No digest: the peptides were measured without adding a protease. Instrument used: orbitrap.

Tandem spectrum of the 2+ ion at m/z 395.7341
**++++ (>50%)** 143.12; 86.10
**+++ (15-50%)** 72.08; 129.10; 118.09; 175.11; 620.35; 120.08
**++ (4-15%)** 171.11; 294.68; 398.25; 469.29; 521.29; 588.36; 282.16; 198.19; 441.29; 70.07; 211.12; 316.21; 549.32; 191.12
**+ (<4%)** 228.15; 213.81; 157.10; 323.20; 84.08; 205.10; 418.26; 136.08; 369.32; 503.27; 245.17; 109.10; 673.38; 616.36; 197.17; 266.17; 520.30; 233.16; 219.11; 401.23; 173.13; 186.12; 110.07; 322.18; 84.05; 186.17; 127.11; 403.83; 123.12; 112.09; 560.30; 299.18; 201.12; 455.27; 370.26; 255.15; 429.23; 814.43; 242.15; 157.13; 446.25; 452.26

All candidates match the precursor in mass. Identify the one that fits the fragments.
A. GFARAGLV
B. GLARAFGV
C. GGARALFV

Option B: GLARAFGV. A count of matched b and y ions gives 5 for A, 11 for B and 2 for C.

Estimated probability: 99%
Matched peaks: 143.12 = a2 | 86.10 = Imm-L/I | 72.08 = Imm-V | 118.09 = y1 | 175.11 = y2 | 620.35 = y6 | 120.08 = Imm-F | 171.11 = b2 | 398.25 = b4 | 469.29 = b5 | 588.36 = a6 | 441.29 = a5 | 549.32 = y5 | 191.12 = b4-NH3²⁺ | 228.15 = internal AR | 157.10 = y2-H2O | 205.10 = internal FG | 673.38 = b7 | 616.36 = b6 | 219.11 = internal AF | 322.18 = y3 | 112.09 = Imm-R-NH3 | 299.18 = internal ARA | 370.26 = a4 | 242.15 = b3 | 446.25 = internal ARAF | 452.26 = b5-NH3